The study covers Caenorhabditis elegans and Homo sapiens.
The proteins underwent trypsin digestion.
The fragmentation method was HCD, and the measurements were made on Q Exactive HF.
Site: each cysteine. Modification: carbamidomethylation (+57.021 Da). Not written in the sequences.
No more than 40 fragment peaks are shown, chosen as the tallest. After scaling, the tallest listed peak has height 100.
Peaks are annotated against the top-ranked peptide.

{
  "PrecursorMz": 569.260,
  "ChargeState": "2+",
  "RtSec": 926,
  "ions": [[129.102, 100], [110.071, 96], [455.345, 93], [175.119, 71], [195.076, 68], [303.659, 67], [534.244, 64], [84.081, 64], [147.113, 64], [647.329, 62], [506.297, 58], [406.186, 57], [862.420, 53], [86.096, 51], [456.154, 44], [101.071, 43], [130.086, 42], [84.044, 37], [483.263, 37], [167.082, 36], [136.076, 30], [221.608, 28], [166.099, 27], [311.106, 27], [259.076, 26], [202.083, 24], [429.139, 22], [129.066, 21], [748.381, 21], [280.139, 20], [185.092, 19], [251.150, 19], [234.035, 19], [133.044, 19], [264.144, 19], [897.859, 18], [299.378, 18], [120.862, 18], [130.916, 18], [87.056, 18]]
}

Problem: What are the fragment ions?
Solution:
* 175.119 = y1
* 406.186 = y3
* 534.244 = y4
* 647.329 = y5
* 748.381 = y6
* 862.420 = y7
* 259.076 = b2-NH3
* 101.071 = a1
* 84.044 = imm(Q-NH3)
* 86.096 = imm(L/I)
* 87.056 = imm(N)
* 133.044 = imm(C(cam))

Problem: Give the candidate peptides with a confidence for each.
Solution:
* QM(ox)NTLQCAR - 0.99

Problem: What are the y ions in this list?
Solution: y1, y3, y4, y5, y6 and y7.

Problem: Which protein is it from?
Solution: Solute carrier family 25 member 33 (SLC25A33, Q9BSK2, Homo sapiens), residues 167 to 175.

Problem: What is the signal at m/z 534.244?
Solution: Peak at m/z 534.244, assigned y4: the last 4 residues (QCAR), charge 1+.